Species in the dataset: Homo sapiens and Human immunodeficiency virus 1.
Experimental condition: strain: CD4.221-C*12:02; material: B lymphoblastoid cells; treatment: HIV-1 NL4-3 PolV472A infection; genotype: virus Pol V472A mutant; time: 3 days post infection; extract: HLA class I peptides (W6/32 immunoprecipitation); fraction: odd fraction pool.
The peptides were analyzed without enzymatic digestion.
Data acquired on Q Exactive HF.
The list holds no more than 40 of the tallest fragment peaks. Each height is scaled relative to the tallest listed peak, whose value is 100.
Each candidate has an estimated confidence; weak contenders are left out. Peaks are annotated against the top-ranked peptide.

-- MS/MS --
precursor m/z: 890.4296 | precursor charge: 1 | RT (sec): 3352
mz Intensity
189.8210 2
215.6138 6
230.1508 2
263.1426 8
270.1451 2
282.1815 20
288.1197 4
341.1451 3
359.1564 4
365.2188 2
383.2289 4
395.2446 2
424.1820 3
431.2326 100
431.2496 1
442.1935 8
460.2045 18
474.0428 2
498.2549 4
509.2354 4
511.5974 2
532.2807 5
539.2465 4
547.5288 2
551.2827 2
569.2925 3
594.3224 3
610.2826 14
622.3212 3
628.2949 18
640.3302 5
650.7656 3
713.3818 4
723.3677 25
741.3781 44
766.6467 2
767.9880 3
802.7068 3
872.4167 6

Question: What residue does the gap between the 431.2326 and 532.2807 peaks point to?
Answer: The spacing comes out at 101.0481. That corresponds to threonine (T), residue mass 101.0477.

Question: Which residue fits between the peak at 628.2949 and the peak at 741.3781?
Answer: The distance between the peaks is 113.0832, which fits the residue mass of leucine or isoleucine (L/I), 113.0841.

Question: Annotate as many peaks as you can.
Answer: 263.1426 y2 | 431.2326 y4 | 532.2807 y5 | 359.1564 b4 | 460.2045 b5 | 628.2949 b7 | 741.3781 b8 | 341.1451 b4-H2O | 442.1935 b5-H2O | 539.2465 b6-H2O | 610.2826 b7-H2O | 723.3677 b8-H2O | 713.3818 a8 | 872.4167 prec-H2O | 270.1451 internal TPA | 282.1815 internal PAI | 288.1197 internal ADT | 383.2289 internal TPAI

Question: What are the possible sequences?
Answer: TAADTPAIM, 99%

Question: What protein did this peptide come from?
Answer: Prolyl endopeptidase-like (PREPL, Q4J6C6, Homo sapiens), residues 327 to 335.

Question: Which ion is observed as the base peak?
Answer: The ion at m/z 431.2326 is y4, corresponding to the last 4 residues (PAIM), charge 1+.

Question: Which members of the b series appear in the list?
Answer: b4, b5, b7 and b8.

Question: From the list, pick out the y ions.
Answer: y2, y4 and y5.